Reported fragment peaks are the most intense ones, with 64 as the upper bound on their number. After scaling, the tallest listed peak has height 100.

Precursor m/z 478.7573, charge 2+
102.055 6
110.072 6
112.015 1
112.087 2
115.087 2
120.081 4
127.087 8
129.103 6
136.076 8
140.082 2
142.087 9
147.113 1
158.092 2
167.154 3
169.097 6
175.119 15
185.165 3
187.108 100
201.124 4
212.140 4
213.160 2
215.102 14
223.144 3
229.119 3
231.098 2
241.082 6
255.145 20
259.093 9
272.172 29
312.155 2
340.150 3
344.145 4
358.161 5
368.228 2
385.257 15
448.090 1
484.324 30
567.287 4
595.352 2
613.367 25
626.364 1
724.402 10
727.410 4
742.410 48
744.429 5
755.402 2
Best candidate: DVEEVLPR
Certainty: 99%
Modified residues: none
Error: +2.7 ppm
Source protein: Lysine--tRNA ligase (lysK, S6A0Z2)
Position in protein: 118-125
Residues whose order the peaks leave open: D1-V2
Annotated peaks: 102.055 = E immonium, 112.087 = R-NH3 immonium, 158.092 = y1-NH3, 175.119 = y1, 185.165 = int VL-CO, 187.108 = a2, 201.124 = int VE-CO, 213.160 = int VL, 215.102 = b2, 229.119 = int VE, 231.098 = int EE-CO, 241.082 = int EE-H2O, 255.145 = y2-NH3, 259.093 = int EE, 272.172 = y2, 340.150 = int VEE-H2O, 344.145 = b3, 358.161 = int VEE, 368.228 = y3-NH3, 385.257 = y3, 484.324 = y4, 595.352 = y5-H2O, 613.367 = y5, 724.402 = y6-H2O, 742.410 = y6

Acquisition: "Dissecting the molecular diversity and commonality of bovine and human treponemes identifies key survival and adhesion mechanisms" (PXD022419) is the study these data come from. Sample details: organism: Treponema pedis; material: cell pellet. Digest: trypsin. Acquisition instrument: Q Exactive.